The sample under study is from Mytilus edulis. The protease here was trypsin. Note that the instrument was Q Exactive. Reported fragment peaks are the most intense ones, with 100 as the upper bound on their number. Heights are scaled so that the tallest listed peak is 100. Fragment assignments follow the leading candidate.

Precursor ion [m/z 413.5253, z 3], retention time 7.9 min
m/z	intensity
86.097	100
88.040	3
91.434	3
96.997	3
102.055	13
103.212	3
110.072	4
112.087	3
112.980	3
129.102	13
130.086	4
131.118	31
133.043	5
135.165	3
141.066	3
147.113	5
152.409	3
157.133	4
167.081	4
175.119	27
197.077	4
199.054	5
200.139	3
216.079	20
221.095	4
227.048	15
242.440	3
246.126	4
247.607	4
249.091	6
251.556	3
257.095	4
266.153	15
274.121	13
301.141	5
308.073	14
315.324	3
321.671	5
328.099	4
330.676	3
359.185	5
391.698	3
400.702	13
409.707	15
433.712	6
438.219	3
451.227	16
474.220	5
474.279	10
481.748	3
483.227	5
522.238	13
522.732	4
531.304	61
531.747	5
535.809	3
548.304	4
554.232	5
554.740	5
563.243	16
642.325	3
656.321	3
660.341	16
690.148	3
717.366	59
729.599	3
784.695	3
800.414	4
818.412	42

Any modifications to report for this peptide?
Yes. To report: carbamidomethylation on C2 and oxidation on M3.

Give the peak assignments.
y1	175.119
y4	474.279
y5	531.304
y5++	266.153
y6	660.341
y6++	330.676
y7	717.366
y7++	359.185
y8	818.412
y8++	409.707
y9++	483.227
y10++	563.243
b2	274.121
y6-H2O	642.325
y6-H2O++	321.671
y8-H2O++	400.702
y9-CH4SO++	451.227
y9-H2O++	474.220
y10-H2O++	554.232
a2	246.126
internal-M(ox)T-CO	221.095
internal-M(ox)T	249.091
internal-C(cam)M(ox)	308.073
L/I immonium	86.097
E immonium	102.055
R-NH3 immonium	112.087
C(cam) immonium	133.043

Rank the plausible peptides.
LC(cam)M(ox)TGEGGNKR
Confidence: 0.99